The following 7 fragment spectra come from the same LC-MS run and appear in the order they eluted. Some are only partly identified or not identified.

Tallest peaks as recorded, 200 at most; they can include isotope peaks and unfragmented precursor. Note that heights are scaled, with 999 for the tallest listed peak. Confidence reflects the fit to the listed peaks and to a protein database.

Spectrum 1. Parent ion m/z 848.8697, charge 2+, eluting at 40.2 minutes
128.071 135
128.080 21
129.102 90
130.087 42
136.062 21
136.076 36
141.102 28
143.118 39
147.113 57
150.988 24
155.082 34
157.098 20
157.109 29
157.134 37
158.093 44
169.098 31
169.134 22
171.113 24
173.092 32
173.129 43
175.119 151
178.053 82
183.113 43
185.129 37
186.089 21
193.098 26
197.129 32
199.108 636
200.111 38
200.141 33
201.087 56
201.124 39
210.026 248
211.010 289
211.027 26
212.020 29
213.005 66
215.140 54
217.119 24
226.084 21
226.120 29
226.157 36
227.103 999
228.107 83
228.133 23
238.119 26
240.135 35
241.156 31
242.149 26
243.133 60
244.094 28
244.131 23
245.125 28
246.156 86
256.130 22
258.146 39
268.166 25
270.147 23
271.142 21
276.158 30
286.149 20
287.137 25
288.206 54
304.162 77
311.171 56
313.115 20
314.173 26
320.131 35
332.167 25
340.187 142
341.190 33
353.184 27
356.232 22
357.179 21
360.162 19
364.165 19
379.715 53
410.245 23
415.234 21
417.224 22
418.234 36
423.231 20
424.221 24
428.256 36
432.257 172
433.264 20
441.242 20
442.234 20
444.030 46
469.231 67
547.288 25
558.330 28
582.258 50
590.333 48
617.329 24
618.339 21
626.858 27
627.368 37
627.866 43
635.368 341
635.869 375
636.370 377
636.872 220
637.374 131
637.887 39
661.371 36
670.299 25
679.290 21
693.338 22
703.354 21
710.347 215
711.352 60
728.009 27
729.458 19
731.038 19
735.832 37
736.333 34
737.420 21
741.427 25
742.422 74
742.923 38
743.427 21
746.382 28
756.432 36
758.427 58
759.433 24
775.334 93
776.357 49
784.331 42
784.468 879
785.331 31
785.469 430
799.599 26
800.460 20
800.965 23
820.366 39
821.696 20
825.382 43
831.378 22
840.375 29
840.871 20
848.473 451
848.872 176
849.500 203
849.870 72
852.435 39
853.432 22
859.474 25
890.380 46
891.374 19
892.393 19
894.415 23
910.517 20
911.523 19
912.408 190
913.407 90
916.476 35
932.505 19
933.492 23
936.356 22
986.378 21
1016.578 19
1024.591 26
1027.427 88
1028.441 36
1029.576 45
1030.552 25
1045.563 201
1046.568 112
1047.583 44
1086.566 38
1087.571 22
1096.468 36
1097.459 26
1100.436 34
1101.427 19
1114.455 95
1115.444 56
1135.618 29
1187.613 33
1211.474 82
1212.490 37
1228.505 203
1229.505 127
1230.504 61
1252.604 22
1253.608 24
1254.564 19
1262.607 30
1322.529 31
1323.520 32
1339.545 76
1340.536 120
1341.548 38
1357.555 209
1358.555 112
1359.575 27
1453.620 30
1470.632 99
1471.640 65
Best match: [+26.0157]-AEIENSDSDYDREK [good]
PTMs: an acetaldehyde adduct on the N-terminus
Error: +1.4 ppm
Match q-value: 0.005
Measured neutral mass: 1695.725 Da
Matched peaks: y1-H2O (129.10) | y1-NH3 (130.09) | immonium Y (136.08) | y1 (147.11) | a2 (199.11) | a2 13C (200.11) | b2 (227.10) | b2 13C (228.11) | y2-H2O (258.15) | y2 (276.16) | b3 (340.19) | b3 13C (341.19) | internal IEN (357.18) | y3-NH3 (415.23) | y3 (432.26) | y3 13C (433.26) | b4 (469.23) | y4 (547.29) | b6 (670.30) | y11^2+ (679.29) | y5 (710.35) | y5 13C (711.35) | y12^2+ (735.83) | y12^2+ 13C (736.33) | y6 (825.38) | parent^2+ (848.87) | y7 (912.41) | y7 13C (913.41) | y8 (1027.43) | y9-H2O (1096.47) | y9 (1114.46) | y10-NH3 (1211.47) | y10 (1228.51) | y10 13C (1229.51) | y10 13C2 (1230.50) | y11-H2O (1339.55) | y11-NH3 (1340.54) | y11-NH3 13C (1341.55) | y11 (1357.56) | y11 13C (1358.56) | y12-NH3 (1453.62) | y12 (1470.63) | y12 13C (1471.64)

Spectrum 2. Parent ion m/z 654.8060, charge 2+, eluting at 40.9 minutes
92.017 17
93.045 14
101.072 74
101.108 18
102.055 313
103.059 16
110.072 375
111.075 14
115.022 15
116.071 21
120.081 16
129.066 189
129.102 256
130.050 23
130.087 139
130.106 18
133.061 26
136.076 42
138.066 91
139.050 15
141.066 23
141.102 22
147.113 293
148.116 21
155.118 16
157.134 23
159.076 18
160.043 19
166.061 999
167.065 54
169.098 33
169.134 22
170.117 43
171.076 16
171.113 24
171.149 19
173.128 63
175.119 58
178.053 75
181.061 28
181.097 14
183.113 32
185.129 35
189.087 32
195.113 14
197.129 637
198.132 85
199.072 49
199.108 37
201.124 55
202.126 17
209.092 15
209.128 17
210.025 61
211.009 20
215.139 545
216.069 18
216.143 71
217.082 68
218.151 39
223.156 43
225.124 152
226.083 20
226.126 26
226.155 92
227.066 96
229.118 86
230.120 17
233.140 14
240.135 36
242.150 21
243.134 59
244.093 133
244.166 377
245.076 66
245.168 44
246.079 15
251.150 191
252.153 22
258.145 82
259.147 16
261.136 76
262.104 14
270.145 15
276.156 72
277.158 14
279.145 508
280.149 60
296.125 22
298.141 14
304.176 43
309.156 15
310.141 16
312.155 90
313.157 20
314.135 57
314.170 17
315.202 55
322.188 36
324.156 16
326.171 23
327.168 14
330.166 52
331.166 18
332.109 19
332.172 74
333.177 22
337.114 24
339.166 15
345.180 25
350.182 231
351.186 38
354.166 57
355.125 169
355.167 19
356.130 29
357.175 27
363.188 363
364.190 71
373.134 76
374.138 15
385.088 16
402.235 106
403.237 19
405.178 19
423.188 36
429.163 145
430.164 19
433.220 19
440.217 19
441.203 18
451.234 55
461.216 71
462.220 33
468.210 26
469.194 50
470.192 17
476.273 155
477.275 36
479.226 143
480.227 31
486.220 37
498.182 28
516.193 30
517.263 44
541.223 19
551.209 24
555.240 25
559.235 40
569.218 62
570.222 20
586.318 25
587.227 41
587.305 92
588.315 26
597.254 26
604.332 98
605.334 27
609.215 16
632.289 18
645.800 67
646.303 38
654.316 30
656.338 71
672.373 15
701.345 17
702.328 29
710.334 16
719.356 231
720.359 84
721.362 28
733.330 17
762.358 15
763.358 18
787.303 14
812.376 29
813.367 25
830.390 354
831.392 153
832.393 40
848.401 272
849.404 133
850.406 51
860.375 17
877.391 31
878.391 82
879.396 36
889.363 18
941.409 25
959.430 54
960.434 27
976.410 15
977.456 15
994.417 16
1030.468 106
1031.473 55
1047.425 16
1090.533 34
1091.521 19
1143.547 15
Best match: [+27.9949]-HLAEPTDDSAPK [good]
PTMs: formylation on the N-terminus
Error: -1.5 ppm
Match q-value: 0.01
Measured neutral mass: 1307.597 Da
Matched peaks: immonium K (101.11) | immonium E (102.06) | immonium E 13C (103.06) | immonium H (110.07) | immonium H 13C (111.08) | y1-H2O (129.10) | y1-NH3 (130.09) | y1-H2O 13C (130.11) | a1 (138.07) | internal SA-H2O (141.07) | internal AP-CO (141.10) | y1 (147.11) | y1 13C (148.12) | internal LA-CO (157.13) | internal SA (159.08) | b1 (166.06) | b1 13C (167.07) | internal AP (169.10) | internal PT-CO (171.11) | internal PT-H2O (181.10) | internal LA (185.13) | internal TD-CO (189.09) | internal TD-H2O (199.07) | internal PT (199.11) | internal TD (217.08) | y2-H2O (226.16) | y2 (244.17) | y2 13C (245.17) | a2 (251.15) | a2 13C (252.15) | b2-H2O (261.14) | b2 (279.15) | b2 13C (280.15) | internal PTD-H2O (296.13) | internal AEP (298.14) | internal PTD (314.14) | internal LAE (314.17) | y3 (315.20) | a3 (322.19) | internal TDD (332.11) | b3-H2O (332.17) | b3-H2O 13C (333.18) | b6^2+ (339.17) | b3 (350.18) | b3 13C (351.19) | y4 (402.24) | y4 13C (403.24) | internal PTDD (429.16) | internal PTDD 13C (430.16) | a4 (451.23) | b4-H2O (461.22) | b4-H2O 13C (462.22) | b4 (479.23) | b4 13C (480.23) | internal PTDDS (516.19) | y5 (517.26) | y6 (632.29) | parent-H2O^2+ (645.80) | parent-H2O^2+ 13C (646.30) | y7 (733.33) | y8-H2O (812.38) | y8-NH3 (813.37) | y8 (830.39) | y8 13C (831.39) | y8 13C2 (832.39) | b8-H2O (889.36) | y9 (959.43) | y9 13C (960.43) | b9-H2O (976.41) | b9 (994.42) | y10 (1030.47) | y10 13C (1031.47) | y11 (1143.55)

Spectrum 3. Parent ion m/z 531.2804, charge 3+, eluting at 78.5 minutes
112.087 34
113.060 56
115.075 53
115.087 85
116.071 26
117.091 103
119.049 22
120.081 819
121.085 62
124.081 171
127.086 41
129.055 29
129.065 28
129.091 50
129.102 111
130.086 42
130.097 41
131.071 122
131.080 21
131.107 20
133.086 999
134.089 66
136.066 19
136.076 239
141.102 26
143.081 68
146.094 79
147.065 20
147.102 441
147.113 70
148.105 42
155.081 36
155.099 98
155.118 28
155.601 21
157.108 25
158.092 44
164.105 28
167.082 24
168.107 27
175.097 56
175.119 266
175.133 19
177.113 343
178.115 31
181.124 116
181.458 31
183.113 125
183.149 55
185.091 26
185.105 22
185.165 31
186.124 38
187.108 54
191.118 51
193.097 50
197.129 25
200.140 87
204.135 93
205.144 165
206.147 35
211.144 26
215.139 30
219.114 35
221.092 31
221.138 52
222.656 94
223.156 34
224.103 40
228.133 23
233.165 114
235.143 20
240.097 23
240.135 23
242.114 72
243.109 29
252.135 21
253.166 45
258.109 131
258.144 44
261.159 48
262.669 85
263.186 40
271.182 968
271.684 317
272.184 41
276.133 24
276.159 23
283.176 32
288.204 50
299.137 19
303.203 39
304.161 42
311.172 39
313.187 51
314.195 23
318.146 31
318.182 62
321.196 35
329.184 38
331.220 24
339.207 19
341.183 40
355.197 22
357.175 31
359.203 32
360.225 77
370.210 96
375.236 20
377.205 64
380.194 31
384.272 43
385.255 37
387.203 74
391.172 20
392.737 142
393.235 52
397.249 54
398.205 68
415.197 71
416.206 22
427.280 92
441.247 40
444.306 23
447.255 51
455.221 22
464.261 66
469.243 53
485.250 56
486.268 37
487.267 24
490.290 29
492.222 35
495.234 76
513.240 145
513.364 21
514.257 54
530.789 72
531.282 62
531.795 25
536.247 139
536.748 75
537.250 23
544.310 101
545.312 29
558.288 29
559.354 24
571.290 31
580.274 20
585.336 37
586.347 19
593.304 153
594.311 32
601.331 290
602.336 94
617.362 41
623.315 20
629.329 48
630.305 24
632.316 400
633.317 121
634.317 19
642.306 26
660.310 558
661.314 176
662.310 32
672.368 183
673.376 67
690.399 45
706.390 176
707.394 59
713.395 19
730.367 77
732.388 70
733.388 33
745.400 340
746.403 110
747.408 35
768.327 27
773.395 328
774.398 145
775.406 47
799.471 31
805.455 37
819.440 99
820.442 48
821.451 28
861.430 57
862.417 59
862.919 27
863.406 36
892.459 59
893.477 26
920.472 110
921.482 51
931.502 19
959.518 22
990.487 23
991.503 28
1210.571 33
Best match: [+27.9949]-RPSGSFIFAGPSGVGK [fair]
Measured neutral mass: 1590.819 Da
Matched peaks: immonium R-NH3 (112.09) | immonium F (120.08) | immonium F 13C (121.09) | y1-H2O (129.10) | y1-NH3 (130.09) | y1 (147.11) | a1 (157.11) | b1 (185.11) | y2-H2O (186.12) | y2-NH3 (187.11) | y2 (204.14) | internal PSG-H2O (224.10) | internal PSG (242.11) | internal FAG (276.13) | internal GPSG (299.14) | y3 (303.20) | internal PSGV (341.18) | y4 (360.23) | b7^2+ (387.20) | internal PSGVG (398.21) | y5 (447.26) | a5 (485.25) | b5-H2O (495.23) | b5 (513.24) | parent^3+ (531.28) | y6 (544.31) | y6 13C (545.31) | y7 (601.33) | y7 13C (602.34) | a6 (632.32) | a6 13C (633.32) | a6 13C2 (634.32) | b6-H2O (642.31) | b6 (660.31) | b6 13C (661.31) | y8 (672.37) | y8 13C (673.38) | a7 (745.40) | a7 13C (746.40) | a7 13C2 (747.41) | b7 (773.40) | b7 13C (774.40) | b7 13C2 (775.41) | y9 (819.44) | y9 13C (820.44) | y9 13C2 (821.45) | b8 (920.47) | b8 13C (921.48) | b9 (991.50)

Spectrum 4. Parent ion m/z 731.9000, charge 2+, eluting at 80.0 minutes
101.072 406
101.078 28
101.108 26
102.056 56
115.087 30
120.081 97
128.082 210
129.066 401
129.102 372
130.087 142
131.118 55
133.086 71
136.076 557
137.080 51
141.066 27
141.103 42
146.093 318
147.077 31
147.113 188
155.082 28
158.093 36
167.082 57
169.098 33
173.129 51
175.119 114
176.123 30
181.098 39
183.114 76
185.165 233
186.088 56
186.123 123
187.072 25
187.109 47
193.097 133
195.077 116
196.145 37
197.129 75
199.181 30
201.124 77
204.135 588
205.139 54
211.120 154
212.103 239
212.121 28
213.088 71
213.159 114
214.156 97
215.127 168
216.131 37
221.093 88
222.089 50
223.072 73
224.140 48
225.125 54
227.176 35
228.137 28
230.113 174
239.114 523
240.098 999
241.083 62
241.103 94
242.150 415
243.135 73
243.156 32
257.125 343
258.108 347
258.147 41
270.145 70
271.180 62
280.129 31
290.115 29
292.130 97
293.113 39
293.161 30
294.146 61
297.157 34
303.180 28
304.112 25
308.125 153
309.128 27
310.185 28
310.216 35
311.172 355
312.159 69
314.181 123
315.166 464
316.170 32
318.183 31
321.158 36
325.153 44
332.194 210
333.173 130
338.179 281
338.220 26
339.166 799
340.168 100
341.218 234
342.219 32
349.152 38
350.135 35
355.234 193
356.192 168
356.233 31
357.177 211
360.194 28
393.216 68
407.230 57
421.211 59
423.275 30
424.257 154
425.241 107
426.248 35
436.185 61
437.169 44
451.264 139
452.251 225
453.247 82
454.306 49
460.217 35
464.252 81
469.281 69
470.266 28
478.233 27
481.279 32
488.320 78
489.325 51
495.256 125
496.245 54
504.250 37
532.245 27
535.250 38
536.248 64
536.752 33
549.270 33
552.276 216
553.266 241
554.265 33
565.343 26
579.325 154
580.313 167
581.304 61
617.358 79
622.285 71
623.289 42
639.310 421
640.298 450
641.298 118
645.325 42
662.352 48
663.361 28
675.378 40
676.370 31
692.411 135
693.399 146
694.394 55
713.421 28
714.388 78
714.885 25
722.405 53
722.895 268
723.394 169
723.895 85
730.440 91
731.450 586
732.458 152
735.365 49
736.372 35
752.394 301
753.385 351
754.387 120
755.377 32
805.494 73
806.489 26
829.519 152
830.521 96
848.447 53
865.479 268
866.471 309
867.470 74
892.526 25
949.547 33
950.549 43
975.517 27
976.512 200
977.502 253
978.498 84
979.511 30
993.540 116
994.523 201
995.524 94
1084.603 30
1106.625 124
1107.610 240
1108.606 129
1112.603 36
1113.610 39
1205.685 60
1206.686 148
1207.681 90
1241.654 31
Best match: QQVIQLLSGYQ[+0.9840]GK [speculative]; QQVIQLLSGYQGK selected as M+1 [speculative]
Measured neutral mass: 1461.785 Da
Matched peaks under the best match: a1 (101.07) | immonium K (101.11) | y1-H2O (129.10) | y1-NH3 (130.09) | immonium Y (136.08) | immonium Y 13C (137.08) | y1 (147.11) | internal LS-CO (173.13) | internal LS-H2O (183.11) | internal VI-CO (185.17) | y2-H2O (186.12) | internal Q[+0.9840]G (187.07) | y2-NH3 (187.11) | internal GY-CO (193.10) | internal LL-CO (199.18) | internal LS (201.12) | y2 (204.14) | y2 13C (205.14) | internal VI (213.16) | internal IQ-CO (214.16) | internal GY (221.09) | internal LL (227.18) | internal QV (228.14) | b2-H2O (239.11) | b2-NH3 (240.10) | b2-NH3 13C (241.10) | internal IQ (242.15) | internal IQ 13C (243.16) | b2 (257.13) | internal LSG (258.15) | internal SGY-H2O (290.12) | internal YQ[+0.9840] (293.11) | internal SGY (308.13) | internal SGY 13C (309.13) | y3-H2O (315.17) | y3-H2O 13C (316.17) | y3 (333.17) | b3-H2O (338.18) | b3-NH3 (339.17) | b3-NH3 13C (340.17) | internal QVI (341.22) | internal QVI 13C (342.22) | internal GYQ[+0.9840] (350.14) | internal IQL (355.23) | b3 (356.19) | internal LSGY (421.21) | internal SGYQ[+0.9840] (437.17) | b4-H2O (451.26) | b4-NH3 (452.25) | internal VIQL (454.31) | b4 (469.28) | y4-H2O (478.23) | y4 (496.25) | y5-NH3 (536.25) | y5 (553.27) | y5 13C (554.27) | b5-H2O (579.33) | b5-NH3 (580.31) | y6-H2O (622.29) | y6-H2O 13C (623.29) | y6 (640.30) | y6 13C (641.30) | b6-H2O (692.41) | b6-NH3 (693.40) | parent-H2O^2+ (722.90) | parent-H2O^2+ 13C (723.39) | parent-H2O^2+ 13C2 (723.90) | y7-H2O (735.37) | y7-H2O 13C (736.37) | y7 (753.39) | y7 13C (754.39) | b7-H2O (805.49) | y8-H2O (848.45) | y8 (866.47) | y8 13C (867.47) | b8-H2O (892.53) | b9-H2O (949.55) | b9-NH3 (950.55) | y9-H2O (976.51) | y9-NH3 (977.50) | y9-NH3 13C (978.50) | y9 (994.52) | y9 13C (995.52) | y10 (1107.61) | y10 13C (1108.61) | b10-H2O (1112.60) | b10-NH3 (1113.61) | y11 (1206.69) | y11 13C (1207.68) | b11-H2O (1241.65)

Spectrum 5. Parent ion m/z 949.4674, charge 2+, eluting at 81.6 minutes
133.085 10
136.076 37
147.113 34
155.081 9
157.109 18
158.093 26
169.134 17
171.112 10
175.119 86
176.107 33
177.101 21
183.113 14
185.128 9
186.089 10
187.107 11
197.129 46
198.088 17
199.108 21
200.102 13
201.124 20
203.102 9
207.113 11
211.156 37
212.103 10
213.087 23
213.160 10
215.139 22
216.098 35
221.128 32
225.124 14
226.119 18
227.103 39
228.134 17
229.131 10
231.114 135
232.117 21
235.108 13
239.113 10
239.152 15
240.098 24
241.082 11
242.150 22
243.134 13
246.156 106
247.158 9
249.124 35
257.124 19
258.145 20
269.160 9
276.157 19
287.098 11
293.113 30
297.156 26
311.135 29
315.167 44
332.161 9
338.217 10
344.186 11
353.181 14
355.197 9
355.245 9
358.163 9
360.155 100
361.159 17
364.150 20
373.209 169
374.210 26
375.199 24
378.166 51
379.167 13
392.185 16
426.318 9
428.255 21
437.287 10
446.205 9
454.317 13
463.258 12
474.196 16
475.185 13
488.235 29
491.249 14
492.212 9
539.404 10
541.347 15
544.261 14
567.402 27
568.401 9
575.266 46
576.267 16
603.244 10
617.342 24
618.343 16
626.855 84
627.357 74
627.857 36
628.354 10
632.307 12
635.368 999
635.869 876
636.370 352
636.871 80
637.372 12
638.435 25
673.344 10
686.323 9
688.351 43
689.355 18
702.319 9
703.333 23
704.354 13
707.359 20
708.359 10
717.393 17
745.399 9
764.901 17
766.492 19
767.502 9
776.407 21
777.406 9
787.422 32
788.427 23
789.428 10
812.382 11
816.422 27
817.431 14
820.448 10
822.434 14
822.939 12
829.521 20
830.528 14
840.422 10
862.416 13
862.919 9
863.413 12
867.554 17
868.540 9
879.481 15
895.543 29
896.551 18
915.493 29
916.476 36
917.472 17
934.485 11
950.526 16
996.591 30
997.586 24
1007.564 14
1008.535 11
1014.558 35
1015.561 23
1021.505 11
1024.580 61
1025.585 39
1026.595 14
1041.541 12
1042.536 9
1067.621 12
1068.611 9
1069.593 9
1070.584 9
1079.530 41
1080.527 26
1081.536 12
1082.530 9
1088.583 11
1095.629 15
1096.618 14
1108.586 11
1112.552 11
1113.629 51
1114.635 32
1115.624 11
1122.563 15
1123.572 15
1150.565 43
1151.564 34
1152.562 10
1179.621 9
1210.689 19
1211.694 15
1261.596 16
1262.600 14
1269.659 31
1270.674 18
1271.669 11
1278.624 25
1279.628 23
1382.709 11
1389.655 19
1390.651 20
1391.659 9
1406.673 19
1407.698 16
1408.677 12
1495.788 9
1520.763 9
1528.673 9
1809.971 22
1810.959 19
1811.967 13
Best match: FTEIQQAYEVLSDPEK selected as M+1 [firm]
PTMs: none
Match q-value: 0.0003
Measured neutral mass: 1896.920 Da (M+1 peak)
Matched peaks: immonium Y (136.08) | y1 (147.11) | a2 (221.13) | b2-H2O (231.11) | b2-H2O 13C (232.12) | b2 (249.12) | y2-H2O (258.15) | y2 (276.16) | y3-H2O (355.20) | b3-H2O (360.16) | b3-H2O 13C (361.16) | internal AYE (364.15) | y3 (373.21) | y3 13C (374.21) | b3 (378.17) | b3 13C (379.17) | internal YEV (392.19) | a4 (463.26) | y4 (488.24) | b4 (491.25) | internal QAYE (492.21) | y5 (575.27) | y5 13C (576.27) | y6 (688.35) | y6 13C (689.36) | y7 (787.42) | y7 13C (788.43) | y7 13C2 (789.43) | y9 (1079.53) | y9 13C (1080.53) | y9 13C2 (1081.54) | y9 13C3 (1082.53) | y10 (1150.57) | y10 13C (1151.56) | y10 13C2 (1152.56) | y11-NH3 (1261.60) | y11-NH3 13C (1262.60) | y11 (1278.62) | y11 13C (1279.63) | y12-NH3 (1389.66) | y12-NH3 13C (1390.65) | y12-NH3 13C2 (1391.66) | y12 (1406.67)

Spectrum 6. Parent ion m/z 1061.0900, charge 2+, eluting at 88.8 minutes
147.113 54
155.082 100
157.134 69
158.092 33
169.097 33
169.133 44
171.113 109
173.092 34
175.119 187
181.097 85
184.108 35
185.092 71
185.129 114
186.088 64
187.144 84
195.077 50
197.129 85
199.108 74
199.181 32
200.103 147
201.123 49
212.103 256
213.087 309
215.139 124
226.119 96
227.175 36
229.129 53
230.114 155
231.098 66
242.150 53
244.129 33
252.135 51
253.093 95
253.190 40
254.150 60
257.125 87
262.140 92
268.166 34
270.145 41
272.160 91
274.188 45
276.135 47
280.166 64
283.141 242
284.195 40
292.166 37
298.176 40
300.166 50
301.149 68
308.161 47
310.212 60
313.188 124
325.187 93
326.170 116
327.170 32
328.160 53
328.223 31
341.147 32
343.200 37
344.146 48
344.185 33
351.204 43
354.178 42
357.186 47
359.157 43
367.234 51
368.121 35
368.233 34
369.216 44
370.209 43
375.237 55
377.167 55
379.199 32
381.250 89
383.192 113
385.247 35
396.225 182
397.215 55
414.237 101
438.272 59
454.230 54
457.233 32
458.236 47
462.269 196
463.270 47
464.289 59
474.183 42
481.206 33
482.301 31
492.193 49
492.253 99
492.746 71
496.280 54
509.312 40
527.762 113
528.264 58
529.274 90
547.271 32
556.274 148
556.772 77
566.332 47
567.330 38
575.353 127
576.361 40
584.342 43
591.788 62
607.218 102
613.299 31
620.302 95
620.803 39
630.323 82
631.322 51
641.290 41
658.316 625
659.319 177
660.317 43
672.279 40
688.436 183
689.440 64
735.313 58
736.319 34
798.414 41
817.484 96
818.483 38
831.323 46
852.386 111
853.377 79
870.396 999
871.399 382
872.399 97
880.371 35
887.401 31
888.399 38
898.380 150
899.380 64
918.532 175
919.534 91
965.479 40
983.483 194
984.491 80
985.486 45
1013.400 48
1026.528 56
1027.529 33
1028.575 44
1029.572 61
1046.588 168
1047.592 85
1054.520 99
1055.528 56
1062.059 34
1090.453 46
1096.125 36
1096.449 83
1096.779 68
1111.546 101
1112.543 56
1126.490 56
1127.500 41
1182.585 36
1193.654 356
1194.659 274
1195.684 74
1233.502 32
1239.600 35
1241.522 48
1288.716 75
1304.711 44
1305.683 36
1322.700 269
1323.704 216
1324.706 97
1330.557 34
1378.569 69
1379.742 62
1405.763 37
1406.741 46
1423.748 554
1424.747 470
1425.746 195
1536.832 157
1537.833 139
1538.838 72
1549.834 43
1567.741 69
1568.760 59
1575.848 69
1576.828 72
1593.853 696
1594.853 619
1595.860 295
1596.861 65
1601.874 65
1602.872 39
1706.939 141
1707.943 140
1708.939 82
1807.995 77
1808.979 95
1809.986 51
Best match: LAQTLGLTEFQTEIISTVR selected as M+1 [firm]
PTMs: none
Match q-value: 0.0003
Measured neutral mass: 2120.165 Da (M+1 peak)
Matched peaks: a2 (157.13) | y1-NH3 (158.09) | y1 (175.12) | b2 (185.13) | internal TLG-H2O (254.15) | internal TLG (272.16) | y2 (274.19) | internal AQT-H2O (283.14) | internal AQT (301.15) | b3 (313.19) | internal QTL-H2O (325.19) | internal LTE-H2O (326.17) | internal QTE-H2O (341.15) | internal QTL (343.20) | internal LTE (344.19) | internal QTE (359.16) | y3 (375.24) | internal TLGL (385.25) | b4-H2O (396.23) | b4 (414.24) | y4 (462.27) | y4 13C (463.27) | b5-H2O (509.31) | b6-H2O (566.33) | b6-H2O 13C (567.33) | y5 (575.35) | y5 13C (576.36) | b6 (584.34) | y6 (688.44) | y6 13C (689.44) | y7 (817.48) | y7 13C (818.48) | y8 (918.53) | y8 13C (919.53) | y9-H2O (1028.58) | y9-H2O 13C (1029.57) | y9 (1046.59) | y9 13C (1047.59) | y10 (1193.65) | y10 13C (1194.66) | y11-NH3 (1305.68) | y11 (1322.70) | y11 13C (1323.70) | y11 13C2 (1324.71) | y12 (1423.75) | y12 13C (1424.75) | y12 13C2 (1425.75) | y13 (1536.83) | y13 13C (1537.83) | y13 13C2 (1538.84) | y14-H2O (1575.85) | y14-NH3 (1576.83) | y14 (1593.85) | y14 13C (1594.85) | y14 13C2 (1595.86) | y14 13C3 (1596.86) | y15 (1706.94) | y15 13C (1707.94) | y15 13C2 (1708.94) | y16 (1808.00)

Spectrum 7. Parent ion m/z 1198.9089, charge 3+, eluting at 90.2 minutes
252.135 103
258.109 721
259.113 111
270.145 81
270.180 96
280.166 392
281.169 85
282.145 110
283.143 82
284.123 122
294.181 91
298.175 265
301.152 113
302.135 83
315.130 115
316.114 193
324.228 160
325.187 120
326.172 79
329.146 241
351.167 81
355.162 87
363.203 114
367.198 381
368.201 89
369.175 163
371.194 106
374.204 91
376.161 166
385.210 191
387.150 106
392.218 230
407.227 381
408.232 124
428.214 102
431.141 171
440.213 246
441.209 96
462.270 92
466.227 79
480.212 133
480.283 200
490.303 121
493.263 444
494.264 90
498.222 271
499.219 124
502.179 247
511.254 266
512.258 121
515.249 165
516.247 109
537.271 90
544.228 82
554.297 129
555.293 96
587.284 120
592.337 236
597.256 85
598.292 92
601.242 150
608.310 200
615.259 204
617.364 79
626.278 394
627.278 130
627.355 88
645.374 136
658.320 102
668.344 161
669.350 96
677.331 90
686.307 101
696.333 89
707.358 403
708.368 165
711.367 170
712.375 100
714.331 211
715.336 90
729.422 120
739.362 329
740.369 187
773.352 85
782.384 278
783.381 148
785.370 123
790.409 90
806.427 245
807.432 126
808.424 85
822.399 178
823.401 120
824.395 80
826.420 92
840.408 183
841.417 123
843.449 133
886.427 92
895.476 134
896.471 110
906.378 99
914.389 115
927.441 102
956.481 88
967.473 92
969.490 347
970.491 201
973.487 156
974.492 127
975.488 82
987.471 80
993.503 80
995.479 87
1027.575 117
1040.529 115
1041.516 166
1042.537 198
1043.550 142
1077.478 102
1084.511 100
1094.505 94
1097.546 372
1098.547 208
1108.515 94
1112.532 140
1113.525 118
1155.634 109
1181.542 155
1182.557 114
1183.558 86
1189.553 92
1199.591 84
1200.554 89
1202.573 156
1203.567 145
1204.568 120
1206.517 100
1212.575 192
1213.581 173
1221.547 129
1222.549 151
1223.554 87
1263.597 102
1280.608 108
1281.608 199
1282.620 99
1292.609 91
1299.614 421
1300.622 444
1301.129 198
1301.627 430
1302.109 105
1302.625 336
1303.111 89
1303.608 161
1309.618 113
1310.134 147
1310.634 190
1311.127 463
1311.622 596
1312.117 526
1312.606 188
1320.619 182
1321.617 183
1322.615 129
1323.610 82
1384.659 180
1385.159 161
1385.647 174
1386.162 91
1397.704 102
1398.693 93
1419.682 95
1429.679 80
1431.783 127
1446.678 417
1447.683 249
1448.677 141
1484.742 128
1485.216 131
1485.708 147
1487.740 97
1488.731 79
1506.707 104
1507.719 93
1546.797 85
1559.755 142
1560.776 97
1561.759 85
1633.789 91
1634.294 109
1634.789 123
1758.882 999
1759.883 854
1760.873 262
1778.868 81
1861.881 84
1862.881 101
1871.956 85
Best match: LDDEAAVAEYEVGQELTAEIFSDGAYVDVTGTSK selected as M+2 [good]
PTMs: none
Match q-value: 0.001
Measured neutral mass: 3593.705 Da (M+2 peak)
Matched peaks: internal TAE-H2O (284.12) | internal TAE (302.14) | internal GQE (315.13) | internal DEA (316.11) | internal QEL (371.19) | y4-H2O (374.20) | internal DEAA (387.15) | y4 (392.22) | internal GQEL (428.21) | internal DDEA (431.14) | y5 (493.26) | y5 13C (494.26) | b5 (544.23) | y6 (592.34) | b6-H2O (597.26) | b6 (615.26) | y7 (707.36) | y7 13C (708.37) | b7 (714.33) | b7 13C (715.34) | b8 (785.37) | y8 (806.43) | y8 13C (807.43) | y9 (969.49) | y9 13C (970.49) | y10 (1040.53) | b10 (1077.48) | y11 (1097.55) | y11 13C (1098.55) | b11 (1206.52) | y12 (1212.58) | y12 13C (1213.58) | y13-H2O (1281.61) | y13-H2O 13C (1282.62) | y13 (1299.61) | y13 13C (1300.62) | y13 13C2 (1301.63) | y13 13C3 (1302.63) | y14 (1446.68) | y14 13C (1447.68) | y14 13C2 (1448.68) | y15 (1559.76)

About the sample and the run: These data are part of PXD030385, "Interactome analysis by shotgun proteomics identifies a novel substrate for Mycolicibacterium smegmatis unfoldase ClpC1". Sample species: Mycolicibacterium smegmatis MC2 155. Sample conditions: strain: MC2155; treatment: anti-FLAG co-immunoprecipitation. The enzyme used for digestion was trypsin. Instrument for these spectra: Q Exactive.